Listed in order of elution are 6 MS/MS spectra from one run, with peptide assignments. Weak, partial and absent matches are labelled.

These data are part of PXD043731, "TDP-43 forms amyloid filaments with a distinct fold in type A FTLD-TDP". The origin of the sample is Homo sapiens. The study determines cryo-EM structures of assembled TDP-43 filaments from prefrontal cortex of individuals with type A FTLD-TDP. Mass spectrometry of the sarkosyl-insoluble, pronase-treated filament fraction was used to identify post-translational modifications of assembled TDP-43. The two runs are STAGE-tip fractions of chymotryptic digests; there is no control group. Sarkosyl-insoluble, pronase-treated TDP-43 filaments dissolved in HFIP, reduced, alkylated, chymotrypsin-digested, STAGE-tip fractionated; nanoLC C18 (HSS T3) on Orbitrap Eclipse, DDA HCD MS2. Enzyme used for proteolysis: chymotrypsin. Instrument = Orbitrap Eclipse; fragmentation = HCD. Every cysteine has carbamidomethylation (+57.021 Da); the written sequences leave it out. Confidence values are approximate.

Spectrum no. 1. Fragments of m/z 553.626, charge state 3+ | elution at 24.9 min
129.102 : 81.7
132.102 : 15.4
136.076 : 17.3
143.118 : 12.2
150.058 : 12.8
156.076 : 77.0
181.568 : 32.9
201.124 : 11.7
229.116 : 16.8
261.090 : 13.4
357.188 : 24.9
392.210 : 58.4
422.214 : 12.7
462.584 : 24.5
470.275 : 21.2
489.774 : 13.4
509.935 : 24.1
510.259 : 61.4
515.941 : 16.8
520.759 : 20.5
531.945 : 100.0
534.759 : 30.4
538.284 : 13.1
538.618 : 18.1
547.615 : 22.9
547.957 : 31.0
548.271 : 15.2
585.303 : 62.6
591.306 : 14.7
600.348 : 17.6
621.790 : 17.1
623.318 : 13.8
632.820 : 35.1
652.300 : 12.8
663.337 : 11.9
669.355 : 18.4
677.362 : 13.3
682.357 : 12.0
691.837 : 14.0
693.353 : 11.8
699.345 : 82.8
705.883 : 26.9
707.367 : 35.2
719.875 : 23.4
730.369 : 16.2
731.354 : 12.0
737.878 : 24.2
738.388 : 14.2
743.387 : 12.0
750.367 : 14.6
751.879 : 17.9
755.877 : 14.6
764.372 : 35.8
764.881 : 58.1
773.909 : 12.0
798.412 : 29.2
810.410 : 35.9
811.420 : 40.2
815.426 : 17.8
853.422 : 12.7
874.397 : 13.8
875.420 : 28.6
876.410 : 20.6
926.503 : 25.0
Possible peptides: {"RAEIDNVKKQCANL": "high"}
Matched peaks: 132.102 -> y1, 229.116 -> y2-NH3, 357.188 -> b3, 470.275 -> b4, 547.615 -> precursor-H2O 3+, 547.957 -> precursor-NH3 3+, 585.303 -> b5, 663.337 -> b11-NH3 2+, 699.345 -> b6, 707.367 -> b12 2+, 751.879 -> y13 2+, 755.877 -> b13-NH3 2+, 798.412 -> b7, 926.503 -> b8

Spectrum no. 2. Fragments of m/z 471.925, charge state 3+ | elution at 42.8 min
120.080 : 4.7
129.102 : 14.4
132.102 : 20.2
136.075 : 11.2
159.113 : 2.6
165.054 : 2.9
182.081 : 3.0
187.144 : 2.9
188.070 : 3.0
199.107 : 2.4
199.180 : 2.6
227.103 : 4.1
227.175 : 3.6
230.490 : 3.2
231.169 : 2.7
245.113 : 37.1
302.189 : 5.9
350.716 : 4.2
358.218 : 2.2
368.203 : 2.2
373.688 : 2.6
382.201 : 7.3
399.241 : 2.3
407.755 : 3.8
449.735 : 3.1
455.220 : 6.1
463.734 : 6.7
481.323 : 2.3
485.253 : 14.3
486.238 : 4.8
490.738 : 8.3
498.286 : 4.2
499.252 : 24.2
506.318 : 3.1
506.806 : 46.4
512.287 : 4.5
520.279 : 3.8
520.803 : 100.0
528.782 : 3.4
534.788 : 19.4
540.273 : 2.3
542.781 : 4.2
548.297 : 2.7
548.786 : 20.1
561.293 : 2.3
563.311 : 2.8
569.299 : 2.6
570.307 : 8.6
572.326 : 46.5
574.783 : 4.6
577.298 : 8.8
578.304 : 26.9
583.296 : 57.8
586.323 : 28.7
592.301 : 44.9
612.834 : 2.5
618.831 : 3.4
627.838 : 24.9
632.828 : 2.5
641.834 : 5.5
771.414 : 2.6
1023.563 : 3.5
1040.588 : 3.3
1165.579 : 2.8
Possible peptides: {"SRRHPEYAVSVL": "high"}
Matched peaks: 132.102 -> y1, 136.075 -> imm(Y), 231.169 -> y2, 373.688 -> b6-NH3 2+, 382.201 -> b6 2+, 455.220 -> b7-NH3 2+, 463.734 -> b7 2+, 490.738 -> b8-NH3 2+, 499.252 -> b8 2+, 520.279 -> b4-NH3, 540.273 -> b9-NH3 2+, 548.786 -> b9 2+, 577.298 -> y10-NH3 2+, 583.296 -> b10-H2O 2+, 592.301 -> b10 2+, 632.828 -> b11-H2O 2+, 641.834 -> b11 2+, 1165.579 -> b10-H2O

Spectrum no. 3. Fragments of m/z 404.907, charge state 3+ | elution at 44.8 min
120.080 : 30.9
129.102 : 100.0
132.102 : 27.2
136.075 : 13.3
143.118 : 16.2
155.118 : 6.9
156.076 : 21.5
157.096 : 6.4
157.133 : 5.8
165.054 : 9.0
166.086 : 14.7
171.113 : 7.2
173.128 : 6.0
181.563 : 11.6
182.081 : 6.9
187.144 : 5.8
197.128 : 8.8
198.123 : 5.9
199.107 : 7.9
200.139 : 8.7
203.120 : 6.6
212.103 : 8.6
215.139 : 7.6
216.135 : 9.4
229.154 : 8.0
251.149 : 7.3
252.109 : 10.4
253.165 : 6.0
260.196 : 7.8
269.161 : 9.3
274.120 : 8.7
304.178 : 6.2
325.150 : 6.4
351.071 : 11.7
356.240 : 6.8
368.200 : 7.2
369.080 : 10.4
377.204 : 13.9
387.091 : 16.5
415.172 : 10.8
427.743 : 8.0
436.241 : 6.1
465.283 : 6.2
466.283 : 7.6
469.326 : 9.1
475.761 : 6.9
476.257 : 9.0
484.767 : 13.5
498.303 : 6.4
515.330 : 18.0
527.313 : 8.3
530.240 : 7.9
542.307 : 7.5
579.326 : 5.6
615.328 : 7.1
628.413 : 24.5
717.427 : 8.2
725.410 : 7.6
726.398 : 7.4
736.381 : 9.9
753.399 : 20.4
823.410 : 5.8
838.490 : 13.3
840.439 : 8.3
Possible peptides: {"KSPNGTIRNIL": "high"}
Matched peaks: 132.102 -> y1, 157.096 -> b3 2+, 198.123 -> b2-H2O, 199.107 -> b2-NH3, 216.135 -> b2, 427.743 -> b8 2+, 475.761 -> b9-H2O 2+, 476.257 -> b9-NH3 2+, 484.767 -> b9 2+, 498.303 -> y4-NH3, 515.330 -> y4, 628.413 -> y5

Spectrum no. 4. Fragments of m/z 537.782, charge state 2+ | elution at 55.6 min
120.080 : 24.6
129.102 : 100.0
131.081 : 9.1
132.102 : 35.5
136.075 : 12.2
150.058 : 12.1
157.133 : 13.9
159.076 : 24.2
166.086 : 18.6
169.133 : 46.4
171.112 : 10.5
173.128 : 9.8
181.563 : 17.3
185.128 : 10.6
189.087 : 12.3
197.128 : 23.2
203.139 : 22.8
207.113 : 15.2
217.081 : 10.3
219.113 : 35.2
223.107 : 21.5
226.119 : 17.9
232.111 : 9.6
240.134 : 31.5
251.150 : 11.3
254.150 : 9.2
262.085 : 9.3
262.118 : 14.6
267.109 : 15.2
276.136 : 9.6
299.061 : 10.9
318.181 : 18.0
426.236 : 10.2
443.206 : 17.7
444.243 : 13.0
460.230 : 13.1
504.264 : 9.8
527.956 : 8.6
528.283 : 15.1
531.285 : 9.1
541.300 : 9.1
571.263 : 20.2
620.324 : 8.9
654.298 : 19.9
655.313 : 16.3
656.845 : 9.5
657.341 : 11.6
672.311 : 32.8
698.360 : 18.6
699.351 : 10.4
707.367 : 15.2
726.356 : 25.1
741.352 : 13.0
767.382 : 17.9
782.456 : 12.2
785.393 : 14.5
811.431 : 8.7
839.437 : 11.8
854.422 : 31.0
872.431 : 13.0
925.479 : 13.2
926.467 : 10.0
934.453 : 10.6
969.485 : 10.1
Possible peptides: {"SFAHQTISAL": "high"}
Matched peaks: 120.080 -> imm(F), 132.102 -> y1, 185.128 -> y2-H2O, 203.139 -> y2, 207.113 -> a2, 443.206 -> b4, 571.263 -> b5, 654.298 -> b6-H2O, 672.311 -> b6, 767.382 -> b7-H2O, 785.393 -> b7, 854.422 -> b8-H2O, 872.431 -> b8

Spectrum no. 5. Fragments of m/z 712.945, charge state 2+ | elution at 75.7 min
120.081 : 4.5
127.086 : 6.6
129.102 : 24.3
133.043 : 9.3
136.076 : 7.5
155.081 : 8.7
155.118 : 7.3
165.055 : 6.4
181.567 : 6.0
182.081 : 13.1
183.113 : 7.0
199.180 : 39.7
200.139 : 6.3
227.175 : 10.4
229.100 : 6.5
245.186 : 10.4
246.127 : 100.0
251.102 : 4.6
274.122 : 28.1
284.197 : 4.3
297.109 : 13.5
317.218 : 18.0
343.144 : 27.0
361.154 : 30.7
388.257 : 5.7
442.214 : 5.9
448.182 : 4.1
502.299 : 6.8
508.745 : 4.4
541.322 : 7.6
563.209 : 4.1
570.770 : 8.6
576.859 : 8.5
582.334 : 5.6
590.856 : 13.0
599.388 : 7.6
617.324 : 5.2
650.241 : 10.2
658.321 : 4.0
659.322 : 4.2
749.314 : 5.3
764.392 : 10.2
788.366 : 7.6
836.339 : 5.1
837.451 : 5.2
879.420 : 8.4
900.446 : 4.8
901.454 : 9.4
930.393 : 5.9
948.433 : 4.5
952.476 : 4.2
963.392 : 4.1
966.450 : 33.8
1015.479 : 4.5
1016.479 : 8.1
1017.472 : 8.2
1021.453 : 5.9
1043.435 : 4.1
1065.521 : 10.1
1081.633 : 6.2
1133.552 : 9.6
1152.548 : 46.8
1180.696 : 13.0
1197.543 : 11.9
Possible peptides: {"AKKGLTPSQIGVIL": "medium"}
Matched peaks: 183.113 -> b2-NH3, 200.139 -> b2, 227.175 -> y2-H2O, 245.186 -> y2, 541.322 -> b11 2+, 590.856 -> b12 2+, 599.388 -> b6, 1081.633 -> b11, 1180.696 -> b12
Looks chimeric with: CLSVSDFDNAKGL, charge 2, m/z 713.34; its peaks: 274.122 -> b2, 317.218 -> y3, 361.154 -> b3, 388.257 -> y4, 502.299 -> y5, 617.324 -> y6, 764.392 -> y7, 879.420 -> y8, 966.450 -> y9, 1065.521 -> y10, 1152.548 -> y11

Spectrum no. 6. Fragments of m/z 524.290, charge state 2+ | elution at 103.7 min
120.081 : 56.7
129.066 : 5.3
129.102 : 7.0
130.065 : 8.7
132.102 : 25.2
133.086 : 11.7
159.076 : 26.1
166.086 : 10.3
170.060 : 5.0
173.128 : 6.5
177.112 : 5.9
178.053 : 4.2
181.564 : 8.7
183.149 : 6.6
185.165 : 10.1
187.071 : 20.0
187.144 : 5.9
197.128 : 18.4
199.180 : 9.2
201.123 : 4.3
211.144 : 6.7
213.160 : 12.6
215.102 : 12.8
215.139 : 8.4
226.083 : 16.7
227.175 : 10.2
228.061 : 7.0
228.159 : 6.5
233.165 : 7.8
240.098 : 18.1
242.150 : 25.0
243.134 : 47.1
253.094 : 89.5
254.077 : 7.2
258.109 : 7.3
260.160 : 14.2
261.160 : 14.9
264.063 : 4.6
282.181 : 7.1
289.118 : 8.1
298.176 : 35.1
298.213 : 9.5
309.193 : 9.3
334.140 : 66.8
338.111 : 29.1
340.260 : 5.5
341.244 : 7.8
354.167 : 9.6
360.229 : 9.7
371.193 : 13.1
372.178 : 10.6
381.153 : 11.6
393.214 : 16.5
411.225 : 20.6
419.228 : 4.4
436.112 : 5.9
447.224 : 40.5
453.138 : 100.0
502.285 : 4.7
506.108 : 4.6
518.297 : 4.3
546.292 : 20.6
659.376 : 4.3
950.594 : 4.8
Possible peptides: {"DAFLVLEQL": "high"}
Matched peaks: 120.081 -> imm(F), 132.102 -> y1, 159.076 -> a2, 187.071 -> b2, 242.150 -> y2-H2O, 243.134 -> y2-NH3, 260.160 -> y2, 334.140 -> b3, 360.229 -> int FLV, 371.193 -> y3-H2O, 372.178 -> y3-NH3, 419.228 -> a4, 447.224 -> b4, 502.285 -> y4, 518.297 -> a5, 546.292 -> b5, 659.376 -> b6